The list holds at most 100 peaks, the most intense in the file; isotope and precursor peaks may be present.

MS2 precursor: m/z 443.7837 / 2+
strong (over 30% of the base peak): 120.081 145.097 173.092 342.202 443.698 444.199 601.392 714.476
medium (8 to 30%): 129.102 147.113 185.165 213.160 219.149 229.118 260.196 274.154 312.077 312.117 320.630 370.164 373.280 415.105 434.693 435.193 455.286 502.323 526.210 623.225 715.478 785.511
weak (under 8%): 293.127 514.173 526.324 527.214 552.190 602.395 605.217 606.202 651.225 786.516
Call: TALVELLK (confidence 99%)
PTMs: none
Calculated monoisotopic mass: 885.5535 Da
Precursor error: -0.8 ppm
Backbone bonds with an ion: 7 of 7
Protein: Albumin (ALB, P02769)
Location: 550-557
Organism: Bos taurus
Measured neutral mass: 885.553 Da
Termini: one end was not made by the enzyme
Residues the ladder does not order: none
Marked peaks: [(129.102, "y1-H2O"), (145.097, "a2"), (147.113, "y1"), (173.092, "b2"), (185.165, "internal-LV-CO"), (213.160, "internal-LV"), (229.118, "internal-VE"), (260.196, "y2"), (342.202, "internal-LVE"), (373.280, "y3"), (455.286, "internal-LVEL"), (502.323, "y4"), (601.392, "y5"), (602.395, "y5 13C"), (714.476, "y6"), (715.478, "y6 13C"), (785.511, "y7"), (786.516, "y7 13C")]

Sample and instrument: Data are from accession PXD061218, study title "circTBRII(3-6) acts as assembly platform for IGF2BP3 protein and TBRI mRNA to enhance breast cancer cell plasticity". Taxon: Homo sapiens. Sample conditions: strain: MDA-MB-231; material: cell lysate; extract: RNA pull-down with biotinylated antisense probe, on-bead tryptic digest. The proteins underwent trypsin digestion. These are HCD spectra acquired on Orbitrap Exploris 480.